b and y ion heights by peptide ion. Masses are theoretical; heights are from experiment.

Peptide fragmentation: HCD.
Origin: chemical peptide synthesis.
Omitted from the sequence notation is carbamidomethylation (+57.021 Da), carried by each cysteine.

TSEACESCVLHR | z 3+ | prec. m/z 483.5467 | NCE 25
- 175.12, 1361 <y1>
- 189.09, 3506 <b2>
- 312.18, 1302 <y2>
- 386.20, 598 <y6 2+>
- 425.26, 1506 <y3>
- 450.72, 577 <y7 2+>
- 524.33, 861 <y4>
- 530.74, 3481 <y8 2+>
- 566.26, 7354 <y9 2+>
- 630.78, 10000 <y10 2+>
- 674.29, 5103 <y11 2+>
- 684.36, 787 <y5>
- 771.39, 1141 <y6>

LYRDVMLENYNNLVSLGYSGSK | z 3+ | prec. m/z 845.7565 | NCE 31
- 147.11, 1587 <y1>
- 234.14, 539 <y2>
- 277.15, 492 <b2>
- 291.17, 1245 <y3>
- 378.20, 3059 <y4>
- 433.26, 306 <b3>
- 541.26, 876 <y5>
- 548.28, 881 <b4>
- 598.28, 5825 <y6>
- 647.35, 1288 <b5>
- 649.32, 1239 <b10 2+>
- 706.34, 623 <b11 2+>
- 711.37, 2483 <y7>
- 763.36, 1685 <b12 2+>
- 778.39, 3188 <b6>
- 798.40, 10000 <y8>
- 819.90, 1405 <b13 2+>
- 879.44, 889 <y16 2+>
- 891.48, 2769 <b7>
- 897.47, 7129 <y9>
- 998.00, 447 <b17 2+>
- 1010.55, 2018 <y10>
- 1020.52, 2998 <b8>
- 1124.59, 1287 <y11>
- 1134.56, 3435 <b9>
- 1238.64, 1225 <y12>
- 1297.62, 896 <b10>
- 1411.67, 372 <b11>
- 1525.71, 608 <b12>

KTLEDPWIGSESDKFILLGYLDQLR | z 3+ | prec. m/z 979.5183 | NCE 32
- 175.12, 6341 <y1>
- 230.15, 1098 <b2>
- 288.20, 990 <y2>
- 343.23, 725 <b3>
- 416.26, 10000 <y3>
- 472.28, 1385 <b4>
- 531.29, 1510 <y4>
- 587.30, 4662 <b5>
- 644.37, 1307 <y5>
- 672.33, 305 <b12 2+>
- 684.36, 286 <b6>
- 807.44, 1374 <y6>
- 864.46, 8690 <y7>
- 870.44, 1518 <b7>
- 977.54, 5297 <y8>
- 983.52, 1103 <b8>

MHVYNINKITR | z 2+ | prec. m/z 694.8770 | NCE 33
- 175.12, 1000 <y1>
- 269.11, 10000 <b2>
- 276.17, 572 <y2>
- 368.18, 4990 <b3>
- 389.25, 214 <y3>
- 517.35, 180 <y4>
- 560.83, 262 <y9 2+>
- 629.36, 2698 <y10 2+>
- 631.39, 1016 <y5>
- 645.28, 222 <b5>
- 744.47, 768 <y6>
- 858.52, 2600 <y7>
- 1021.58, 8457 <y8>
- 1120.65, 7319 <y9>

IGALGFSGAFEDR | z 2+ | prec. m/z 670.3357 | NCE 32
- 171.11, 3489 <b2>
- 175.12, 1566 <y1>
- 242.15, 5933 <b3>
- 290.15, 917 <y2>
- 355.23, 247 <b4>
- 391.18, 37 <y7 2+>
- 412.26, 126 <b5>
- 419.19, 346 <y3>
- 464.71, 155 <y8 2+>
- 493.22, 43 <y9 2+>
- 549.76, 184 <y10 2+>
- 559.32, 72 <b6>
- 566.26, 758 <y4>
- 637.29, 563 <y5>
- 646.36, 40 <b7>
- 694.32, 3438 <y6>
- 774.41, 35 <b9>
- 781.35, 5420 <y7>
- 928.42, 3032 <y8>
- 985.44, 10000 <y9>
- 1098.52, 1803 <y10>
- 1169.56, 504 <y11>
- 1226.58, 1605 <y12>

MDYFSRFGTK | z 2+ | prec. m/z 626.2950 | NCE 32
- 147.11, 3230 <y1>
- 247.07, 8350 <b2>
- 248.16, 1063 <y2>
- 305.18, 853 <y3>
- 410.14, 3022 <b3>
- 421.73, 1000 <y7 2+>
- 452.25, 1052 <y4>
- 503.26, 10000 <y8 2+>
- 560.77, 4351 <y9 2+>
- 695.38, 7007 <y6>
- 800.34, 1036 <b6>
- 842.45, 8306 <y7>
- 947.41, 312 <b7>
- 1004.43, 863 <b8>
- 1005.52, 5864 <y8>
- 1105.48, 1051 <b9>
- 1120.54, 5371 <y9>

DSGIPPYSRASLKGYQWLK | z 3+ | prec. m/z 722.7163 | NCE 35
- 147.11, 5127 <y1>
- 203.07, 631 <b2>
- 260.09, 2769 <b3>
- 260.20, 1597 <y2>
- 373.17, 751 <b4>
- 446.28, 1032 <y3>
- 574.33, 346 <y4>
- 737.40, 426 <y5>
- 794.42, 948 <y6>
- 800.44, 396 <y13 2+>
- 848.96, 3962 <y14 2+>
- 897.49, 10000 <y15 2+>
- 922.51, 324 <y7>
- 982.54, 431 <y17 2+>

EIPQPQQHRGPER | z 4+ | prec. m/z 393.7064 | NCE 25
- 175.12, 330 <y1>
- 243.13, 220 <b2>
- 251.14, 31 <y6 3+>
- 304.16, 27 <y2>
- 307.67, 101 <y5 2+>
- 368.86, 2224 <y9 3+>
- 376.20, 452 <y6 2+>
- 411.55, 93 <y10 3+>
- 440.23, 481 <y7 2+>
- 443.90, 3069 <y11 3+>
- 458.24, 146 <y4>
- 504.26, 338 <y8 2+>
- 552.79, 10000 <y9 2+>
- 616.82, 707 <y10 2+>
- 634.83, 110 <b11 2+>

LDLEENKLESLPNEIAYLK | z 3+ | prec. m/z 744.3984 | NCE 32
- 147.11, 1301 <y1>
- 229.12, 4004 <b2>
- 260.20, 1307 <y2>
- 342.20, 1114 <b3>
- 421.72, 116 <b7 2+>
- 423.26, 1497 <y3>
- 471.24, 762 <b4>
- 474.26, 7837 <y8 2+>
- 478.26, 159 <b8 2+>
- 494.30, 2676 <y4>
- 530.81, 340 <y9 2+>
- 542.78, 287 <b9 2+>
- 586.30, 465 <b10 2+>
- 600.29, 414 <b5>
- 607.38, 1384 <y5>
- 714.33, 523 <b6>
- 736.42, 1211 <y6>
- 759.43, 207 <y13 2+>
- 812.91, 79 <b14 2+>
- 816.45, 313 <y14 2+>
- 842.43, 775 <b7>
- 850.47, 2080 <y7>
- 880.98, 156 <y15 2+>
- 945.50, 531 <y16 2+>
- 947.52, 10000 <y8>
- 955.51, 841 <b8>
- 1002.04, 585 <y17 2+>
- 1059.55, 551 <y18 2+>
- 1060.60, 640 <y9>
- 1084.55, 574 <b9>
- 1147.64, 920 <y10>
- 1171.58, 1512 <b10>
- 1276.68, 875 <y11>
- 1284.67, 464 <b11>
- 1389.76, 545 <y12>
- 1517.86, 62 <y13>

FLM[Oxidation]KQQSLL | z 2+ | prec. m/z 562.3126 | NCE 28
- 132.10, 3118 <y1>
- 245.19, 4529 <y2>
- 261.16, 5972 <b2>
- 332.22, 670 <y3>
- 332.68, 407 <b5 2+>
- 396.71, 1376 <b6 2+>
- 408.20, 1841 <b3>
- 432.24, 965 <y7 2+>
- 440.22, 8320 <b7 2+>
- 460.28, 544 <y4>
- 488.78, 2903 <y8 2+>
- 496.77, 2595 <b8 2+>
- 536.29, 913 <b4>
- 588.34, 662 <y5>
- 664.35, 1860 <b5>
- 716.43, 4170 <y6>
- 792.41, 2876 <b6>
- 863.47, 10000 <y7>
- 879.44, 7505 <b7>
- 976.55, 1062 <y8>
- 992.52, 1650 <b8>

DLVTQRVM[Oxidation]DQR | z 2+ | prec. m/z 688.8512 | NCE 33
- 175.12, 731 <y1>
- 229.12, 981 <b2>
- 303.18, 10000 <y2>
- 328.19, 215 <b3>
- 418.20, 145 <y3>
- 429.23, 74 <b4>
- 525.26, 55 <y8 2+>
- 565.24, 50 <y4>
- 631.34, 1094 <y10 2+>
- 664.31, 155 <y5>
- 713.39, 172 <b6>
- 812.46, 119 <b7>
- 959.50, 267 <b8>
- 1074.52, 2313 <b9>
- 1202.58, 146 <b10>

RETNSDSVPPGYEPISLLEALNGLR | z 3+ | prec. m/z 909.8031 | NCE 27
- 175.12, 384 <y1>
- 286.15, 29 <b2>
- 288.20, 151 <y2>
- 345.22, 551 <y3>
- 352.15, 18 <b6 2+>
- 387.20, 440 <b3>
- 395.67, 76 <b7 2+>
- 443.26, 78 <y8 2+>
- 445.20, 66 <b8 2+>
- 459.27, 1089 <y4>
- 493.73, 199 <b9 2+>
- 499.80, 21 <y9 2+>
- 501.24, 63 <b4>
- 542.26, 44 <b10 2+>
- 543.32, 27 <y10 2+>
- 570.77, 76 <b11 2+>
- 572.35, 832 <y5>
- 588.27, 58 <b5>
- 643.39, 1234 <y6>
- 648.39, 2062 <y12 2+>
- 652.30, 254 <b12 2+>
- 703.30, 463 <b6>
- 712.91, 152 <y13 2+>
- 716.82, 482 <b13 2+>
- 765.35, 277 <b14 2+>
- 772.43, 1735 <y7>
- 790.33, 729 <b7>
- 794.44, 21 <y14 2+>
- 821.89, 221 <b15 2+>
- 865.41, 186 <b16 2+>
- 885.52, 1830 <y8>
- 889.40, 10000 <b8>
- 920.00, 9058 <y17 2+>
- 921.95, 256 <b17 2+>
- 978.49, 269 <b18 2+>
- 986.45, 187 <b9>
- 998.60, 546 <y9>
- 1043.01, 120 <b19 2+>
- 1078.53, 153 <b20 2+>
- 1085.63, 1149 <y10>
- 1135.07, 99 <b21 2+>
- 1140.53, 210 <b11>
- 1192.09, 21 <b22 2+>
- 1198.72, 162 <y11>
- 1220.60, 38 <b23 2+>
- 1221.63, 24 <y23 2+>
- 1295.77, 1582 <y12>
- 1303.59, 301 <b12>
- 1424.81, 240 <y13>
- 1432.63, 1350 <b13>
- 1587.87, 41 <y14>
- 1642.77, 50 <b15>
- 1644.90, 67 <y15>
- 1741.95, 207 <y16>
- 1839.00, 98 <y17>

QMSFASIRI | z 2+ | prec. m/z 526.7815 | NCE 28
- 132.10, 345 <y1>
- 260.11, 1421 <b2>
- 288.20, 1063 <y2>
- 347.14, 411 <b3>
- 353.72, 251 <y6 2+>
- 397.23, 87 <y7 2+>
- 401.29, 1052 <y3>
- 461.23, 3096 <b8 2+>
- 488.32, 6187 <y4>
- 559.36, 9146 <y5>
- 706.42, 2725 <y6>
- 793.46, 10000 <y7>
- 924.50, 1077 <y8>